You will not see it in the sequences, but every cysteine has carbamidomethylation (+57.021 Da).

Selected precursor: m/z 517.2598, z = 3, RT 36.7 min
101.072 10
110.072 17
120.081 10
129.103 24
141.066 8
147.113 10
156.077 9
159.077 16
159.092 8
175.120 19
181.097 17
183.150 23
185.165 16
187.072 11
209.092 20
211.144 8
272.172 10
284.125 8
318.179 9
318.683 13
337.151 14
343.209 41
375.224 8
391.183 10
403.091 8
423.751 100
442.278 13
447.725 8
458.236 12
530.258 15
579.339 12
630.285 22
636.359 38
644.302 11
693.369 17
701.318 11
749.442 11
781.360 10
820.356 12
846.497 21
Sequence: EPQTTVIHNPDGNK
Estimated confidence: strong, 90%
Modified residues: none
Monoisotopic mass: 1548.7532 Da
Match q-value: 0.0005
Order not shown by the fragments: E1-V6, P10-D11, G12-N13
Peak identities:
147.113 y1
318.179 y3
530.258 y5
644.302 y6
781.360 y7
391.183 y7++
447.725 y8++
129.103 y1-H2O
209.092 b2-H2O
337.151 b3-H2O
101.072 imm Q
110.072 imm H

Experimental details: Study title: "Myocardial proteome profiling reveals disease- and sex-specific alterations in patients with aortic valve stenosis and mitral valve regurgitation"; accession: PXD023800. Species sampled: Homo sapiens. Recorded for this sample: run type: pooled QC; method: Q Exactive HF-X, label-free data-dependent acquisition, unfractionated. Proteolytic enzyme: trypsin. Fragmentation: HCD.